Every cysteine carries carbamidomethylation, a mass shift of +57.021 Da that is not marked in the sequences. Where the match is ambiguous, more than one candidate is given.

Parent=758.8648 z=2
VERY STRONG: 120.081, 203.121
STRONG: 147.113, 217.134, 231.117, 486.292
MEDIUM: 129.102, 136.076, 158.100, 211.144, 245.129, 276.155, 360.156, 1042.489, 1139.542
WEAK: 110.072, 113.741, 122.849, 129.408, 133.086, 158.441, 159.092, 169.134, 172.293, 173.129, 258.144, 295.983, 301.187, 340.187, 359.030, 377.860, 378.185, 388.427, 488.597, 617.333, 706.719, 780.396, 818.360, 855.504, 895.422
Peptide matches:
1) MVFPFDYMPIEK (very high)
Mods: none; Chemical formula: C73H105N13O18S2; Explained intensity: 80%; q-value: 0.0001; Residues the ladder does not order: M1-V2, P9-I10
What each peak is: 120.081 [imm. F], 203.121 [a2+], 486.292 [y4+], 231.117 [b2+], 217.134 [internal FP-CO], 147.113 [y1+], 136.076 [imm. Y], 245.129 [internal FP], 360.156 [internal PFD], 1139.542 [y9+], 129.102 [y1-H2O+], 276.155 [y2+], 1042.489 [y8+], 211.144 [internal PI], 895.422 [y7+], 340.187 [internal PIE], 617.333 [y5+], 258.144 [y2-H2O+], 378.185 [b3+], 780.396 [y6+]

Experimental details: The digesting enzyme was trypsin. Mass spectrometer used: Q Exactive.